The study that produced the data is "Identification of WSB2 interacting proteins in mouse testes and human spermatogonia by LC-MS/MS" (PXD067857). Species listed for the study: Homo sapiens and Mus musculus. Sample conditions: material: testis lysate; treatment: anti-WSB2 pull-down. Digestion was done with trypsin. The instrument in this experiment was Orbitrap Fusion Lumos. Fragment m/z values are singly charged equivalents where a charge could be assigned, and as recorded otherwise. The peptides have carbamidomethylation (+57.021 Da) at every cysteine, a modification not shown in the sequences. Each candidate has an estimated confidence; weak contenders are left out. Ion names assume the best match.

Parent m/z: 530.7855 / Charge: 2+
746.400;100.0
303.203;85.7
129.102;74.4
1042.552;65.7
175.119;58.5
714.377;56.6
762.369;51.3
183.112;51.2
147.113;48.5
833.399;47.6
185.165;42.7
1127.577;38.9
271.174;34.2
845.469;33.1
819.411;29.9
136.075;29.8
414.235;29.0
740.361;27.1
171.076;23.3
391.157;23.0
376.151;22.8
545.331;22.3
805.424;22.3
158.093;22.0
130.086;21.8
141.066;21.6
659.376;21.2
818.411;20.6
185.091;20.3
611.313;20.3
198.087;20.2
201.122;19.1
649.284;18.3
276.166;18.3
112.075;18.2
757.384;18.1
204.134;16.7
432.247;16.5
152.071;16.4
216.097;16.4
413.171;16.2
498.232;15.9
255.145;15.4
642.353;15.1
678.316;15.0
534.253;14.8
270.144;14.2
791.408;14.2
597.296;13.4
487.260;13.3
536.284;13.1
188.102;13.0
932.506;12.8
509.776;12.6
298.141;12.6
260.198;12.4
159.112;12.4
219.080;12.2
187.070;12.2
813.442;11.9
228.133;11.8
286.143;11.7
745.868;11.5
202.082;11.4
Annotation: 147.113 y1, 303.203 y2, 432.247 y3, 545.331 y4, 659.376 y5, 746.400 y6, 845.469 y7, 932.506 y8, 216.097 b2, 129.102 y1-H2O, 130.086 y1-NH3, 414.235 y3-H2O, 642.353 y5-NH3, 198.087 b2-H2O, 298.141 b3-NH3, 498.232 b5-H2O, 611.313 b6-H2O, 740.361 b7-H2O, 188.102 a2
Possible sequences:
  QSVSNLEK(+27.99)K	probable
Mods: formylation on K8 | Monoisotopic mass: 1059.5560 Da | Mass error: +0.4 ppm | Matched intensity: 36% | Bond coverage: 8 of 8 | Order not fixed by the main ion series: none